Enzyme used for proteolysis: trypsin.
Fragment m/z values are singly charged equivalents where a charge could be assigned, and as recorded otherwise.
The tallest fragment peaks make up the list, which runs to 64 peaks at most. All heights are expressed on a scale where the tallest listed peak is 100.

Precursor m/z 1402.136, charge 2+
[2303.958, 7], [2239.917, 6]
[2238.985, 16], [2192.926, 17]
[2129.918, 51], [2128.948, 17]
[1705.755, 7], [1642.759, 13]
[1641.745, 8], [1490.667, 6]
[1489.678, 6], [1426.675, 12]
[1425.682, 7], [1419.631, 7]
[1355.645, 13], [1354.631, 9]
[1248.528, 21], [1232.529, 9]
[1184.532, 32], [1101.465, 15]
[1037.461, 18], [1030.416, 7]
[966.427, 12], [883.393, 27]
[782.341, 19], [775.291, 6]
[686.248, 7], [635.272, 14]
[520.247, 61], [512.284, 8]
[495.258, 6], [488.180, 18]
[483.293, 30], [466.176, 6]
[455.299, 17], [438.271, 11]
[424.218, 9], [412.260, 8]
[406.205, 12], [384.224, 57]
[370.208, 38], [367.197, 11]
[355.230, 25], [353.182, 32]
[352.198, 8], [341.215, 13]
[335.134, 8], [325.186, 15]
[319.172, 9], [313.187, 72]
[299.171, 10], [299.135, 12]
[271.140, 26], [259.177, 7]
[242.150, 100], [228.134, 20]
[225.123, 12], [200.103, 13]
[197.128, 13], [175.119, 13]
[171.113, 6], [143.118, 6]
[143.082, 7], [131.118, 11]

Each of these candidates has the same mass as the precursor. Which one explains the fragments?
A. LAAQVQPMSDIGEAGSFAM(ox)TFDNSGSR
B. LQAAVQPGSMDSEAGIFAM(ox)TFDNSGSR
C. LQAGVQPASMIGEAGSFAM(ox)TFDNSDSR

B = LQAAVQPGSMDSEAGIFAM(ox)TFDNSGSR. The counts of b and y ions that match are 13 for A, 17 for B and 4 for C.

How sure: 99%
Peak labels: 143.082: internal AA; 143.118: internal AV-CO; 171.113: internal AV; 175.119: y1; 200.103: internal QA; 225.123: b2-NH3; 228.134: internal VQ; 242.150: b2; 271.140: internal QAA; 299.171: internal AVQ; 313.187: b3; 319.172: y3; 325.186: internal VQP; 367.197: b4-NH3; 370.208: internal QAAV; 384.224: b4; 406.205: y4; 455.299: a5; 483.293: b5; 488.180: internal PGSMD; 520.247: y5; 635.272: y6; 782.341: y7; 883.393: y8; 966.427: y9-CH4SO; 1030.416: y9; 1037.461: y10-CH4SO; 1101.465: y10; 1184.532: y11-CH4SO; 1248.528: y11; 1354.631: y13-CH4SO; 1355.645: y13-CH4SO isotope; 1425.682: y14-CH4SO; 1489.678: y14; 1641.745: y16-CH4SO; 1642.759: y16-CH4SO isotope; 1705.755: y16; 2192.926: y21; 2303.958: y22-NH3